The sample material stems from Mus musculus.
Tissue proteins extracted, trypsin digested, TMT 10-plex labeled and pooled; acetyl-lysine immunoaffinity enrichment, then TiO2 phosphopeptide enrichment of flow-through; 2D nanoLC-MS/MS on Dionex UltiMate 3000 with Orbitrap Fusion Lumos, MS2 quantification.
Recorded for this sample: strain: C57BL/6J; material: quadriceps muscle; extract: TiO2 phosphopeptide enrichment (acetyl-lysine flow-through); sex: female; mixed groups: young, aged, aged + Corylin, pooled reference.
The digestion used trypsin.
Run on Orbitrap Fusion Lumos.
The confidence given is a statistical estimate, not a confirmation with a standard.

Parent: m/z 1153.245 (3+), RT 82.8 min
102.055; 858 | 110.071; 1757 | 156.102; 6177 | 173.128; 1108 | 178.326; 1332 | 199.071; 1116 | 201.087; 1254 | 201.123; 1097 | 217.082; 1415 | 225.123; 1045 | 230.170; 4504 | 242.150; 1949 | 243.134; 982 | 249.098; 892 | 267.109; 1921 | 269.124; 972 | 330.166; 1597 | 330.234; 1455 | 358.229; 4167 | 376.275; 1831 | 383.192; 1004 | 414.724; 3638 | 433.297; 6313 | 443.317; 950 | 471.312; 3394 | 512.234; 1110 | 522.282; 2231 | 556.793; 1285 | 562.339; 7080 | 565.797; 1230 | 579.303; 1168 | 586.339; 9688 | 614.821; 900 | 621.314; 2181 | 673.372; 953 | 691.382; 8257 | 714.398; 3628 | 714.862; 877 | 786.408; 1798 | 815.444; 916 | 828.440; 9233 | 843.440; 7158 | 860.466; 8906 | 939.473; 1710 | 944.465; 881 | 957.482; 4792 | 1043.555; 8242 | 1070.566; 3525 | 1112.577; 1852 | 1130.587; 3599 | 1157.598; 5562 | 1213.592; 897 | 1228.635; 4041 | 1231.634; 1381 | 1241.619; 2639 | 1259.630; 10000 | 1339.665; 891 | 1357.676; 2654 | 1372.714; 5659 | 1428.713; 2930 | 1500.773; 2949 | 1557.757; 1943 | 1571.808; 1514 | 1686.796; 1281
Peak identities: 102.055 [imm E], 110.071 [imm H], 173.128 [int. SL-CO], 199.071 [int. SE-H2O], 201.087 [int. EA], 201.123 [int. SL], 217.082 [int. SE], 225.123 [int. EL-H2O], 230.170 [cleaved tag], 242.150 [int. LQ], 243.134 [int. EL], 249.098 [int. EH-H2O], 267.109 [int. EH], 330.166 [int. EK[Lactyl]], 330.234 [a1], 358.229 [b1], 376.275 [y1], 414.724 [y5++], 433.297 [y2], 443.317 [a2], 471.312 [b2], 522.282 [b6++], 556.793 [b7-H2O++], 562.339 [y3], 565.797 [b7++], 579.303 [y8++], 586.339 [b3], 614.821 [y9++], 621.314 [b8-H2O++], 673.372 [y4-H2O], 691.382 [y4], 714.398 [b4], 714.862 [y11++], 786.408 [b11++], 815.444 [a5], 828.440 [y5], 843.440 [b5], 939.473 [y6-H2O], 957.482 [y6], 1043.555 [b6], 1070.566 [y7], 1112.577 [b7-H2O], 1130.587 [b7], 1157.598 [y8], 1228.635 [y9], 1231.634 [a8], 1241.619 [b8-H2O], 1259.630 [b8], 1339.665 [y10-H2O], 1357.676 [y10], 1372.714 [b9], 1428.713 [y11], 1500.773 [b10], 1557.757 [y12], 1571.808 [b11], 1686.796 [y13]
Potential peptides:
#1 [TMT6plex]-QIDQEK[Lactyl]SELQASLEEAEASLEHEEGK[TMT6plex] 75%
#2 something unlisted 25%
Observed mass: 3456.713 Da